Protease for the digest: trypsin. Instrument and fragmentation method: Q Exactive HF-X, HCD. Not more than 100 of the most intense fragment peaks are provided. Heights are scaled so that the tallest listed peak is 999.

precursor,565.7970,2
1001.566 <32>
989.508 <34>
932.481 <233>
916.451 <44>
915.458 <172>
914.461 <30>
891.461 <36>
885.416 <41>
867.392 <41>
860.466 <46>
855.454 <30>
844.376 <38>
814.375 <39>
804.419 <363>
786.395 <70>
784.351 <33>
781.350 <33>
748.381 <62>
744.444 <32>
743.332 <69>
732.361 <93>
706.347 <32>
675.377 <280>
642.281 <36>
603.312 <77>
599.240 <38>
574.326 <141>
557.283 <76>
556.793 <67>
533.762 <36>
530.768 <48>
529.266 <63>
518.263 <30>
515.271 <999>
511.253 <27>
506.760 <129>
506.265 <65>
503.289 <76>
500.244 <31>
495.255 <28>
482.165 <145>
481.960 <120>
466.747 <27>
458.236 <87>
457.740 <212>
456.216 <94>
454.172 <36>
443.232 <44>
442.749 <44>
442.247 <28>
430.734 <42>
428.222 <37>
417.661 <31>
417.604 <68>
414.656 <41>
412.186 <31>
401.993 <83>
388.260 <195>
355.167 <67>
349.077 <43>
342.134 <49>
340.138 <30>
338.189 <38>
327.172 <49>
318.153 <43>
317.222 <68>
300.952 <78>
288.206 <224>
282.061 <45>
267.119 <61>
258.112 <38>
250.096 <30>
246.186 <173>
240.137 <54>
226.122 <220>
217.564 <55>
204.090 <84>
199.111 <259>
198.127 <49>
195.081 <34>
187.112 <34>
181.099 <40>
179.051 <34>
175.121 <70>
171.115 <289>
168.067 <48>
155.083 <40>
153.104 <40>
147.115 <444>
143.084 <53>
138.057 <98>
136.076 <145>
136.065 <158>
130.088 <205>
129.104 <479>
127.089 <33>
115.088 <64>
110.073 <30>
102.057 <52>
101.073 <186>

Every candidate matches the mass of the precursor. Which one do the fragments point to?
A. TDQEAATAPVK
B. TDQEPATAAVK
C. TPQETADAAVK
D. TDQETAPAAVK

Candidate C: TPQETADAAVK. The counts of b and y ions that match are 3 for A, 7 for B, 16 for C and 6 for D.

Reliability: 0.99
Peak identities: 101.073 imm Q, 102.057 imm E, 115.088 internal AA-CO, 129.104 y1-H2O, 130.088 y1-NH3, 143.084 internal AA, 147.115 y1, 171.115 a2, 181.099 b2-H2O, 198.127 internal PQ-CO, 199.111 b2, 226.122 internal PQ, 246.186 y2, 258.112 internal QE, 317.222 y3, 327.172 b3, 338.189 y7^2, 355.167 internal PQE, 388.260 y4, 428.222 a4, 456.216 b4, 457.740 y9-H2O^2, 458.236 y9-NH3^2, 466.747 y9^2, 503.289 y5, 506.265 y10-H2O^2, 506.760 y10-NH3^2, 515.271 y10^2, 556.793 prec-H2O^2, 557.283 prec-NH3^2, 574.326 y6, 642.281 internal PQETAD, 675.377 y7, 743.332 b7, 804.419 y8, 814.375 b8, 867.392 b9-H2O, 914.461 y9-H2O, 915.458 y9-NH3, 932.481 y9